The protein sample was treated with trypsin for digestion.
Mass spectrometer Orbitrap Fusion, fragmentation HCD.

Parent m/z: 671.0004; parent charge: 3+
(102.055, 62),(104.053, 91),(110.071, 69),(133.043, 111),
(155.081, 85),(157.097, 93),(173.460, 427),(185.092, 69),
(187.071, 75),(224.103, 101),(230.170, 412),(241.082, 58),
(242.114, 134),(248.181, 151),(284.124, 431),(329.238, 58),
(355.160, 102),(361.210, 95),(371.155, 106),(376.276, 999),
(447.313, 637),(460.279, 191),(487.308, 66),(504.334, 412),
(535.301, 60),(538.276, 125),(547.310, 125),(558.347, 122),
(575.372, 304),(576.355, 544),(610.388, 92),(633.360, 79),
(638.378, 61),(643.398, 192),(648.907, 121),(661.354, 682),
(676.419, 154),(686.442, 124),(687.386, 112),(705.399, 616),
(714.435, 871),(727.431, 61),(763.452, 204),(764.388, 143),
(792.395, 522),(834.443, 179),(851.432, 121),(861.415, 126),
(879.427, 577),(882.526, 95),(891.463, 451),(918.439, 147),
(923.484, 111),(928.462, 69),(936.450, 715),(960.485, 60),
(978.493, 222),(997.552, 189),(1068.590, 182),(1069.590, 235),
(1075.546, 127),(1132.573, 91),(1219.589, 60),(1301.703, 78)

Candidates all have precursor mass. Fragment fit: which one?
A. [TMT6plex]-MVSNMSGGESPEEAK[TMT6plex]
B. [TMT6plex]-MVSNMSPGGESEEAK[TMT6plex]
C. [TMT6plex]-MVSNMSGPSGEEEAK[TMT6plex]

C.

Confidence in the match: very high, 99%
Assigned peaks: 376.276 = y1, 447.313 = y2, 576.355 = y3, 705.399 = y4, 834.443 = y5, 891.463 = y6, 978.493 = y7, 1075.546 = y8, 538.276 = y8++, 1132.573 = y9, 1219.589 = y10, 361.210 = b1, 460.279 = b2, 547.310 = b3, 661.354 = b4, 792.395 = b5, 879.427 = b6, 936.450 = b7, 558.347 = y3-H2O, 687.386 = y4-H2O, 960.485 = y7-H2O, 861.415 = b6-H2O, 918.439 = b7-H2O, 633.360 = a4, 851.432 = a6, 155.081 = int GP, 157.097 = int PS-CO, 185.092 = int PS, 187.071 = int GE, 224.103 = int SGP-H2O, 242.114 = int SGP, 371.155 = int PSGE, 102.055 = E immonium, 104.053 = M immonium, 230.170 = tag ion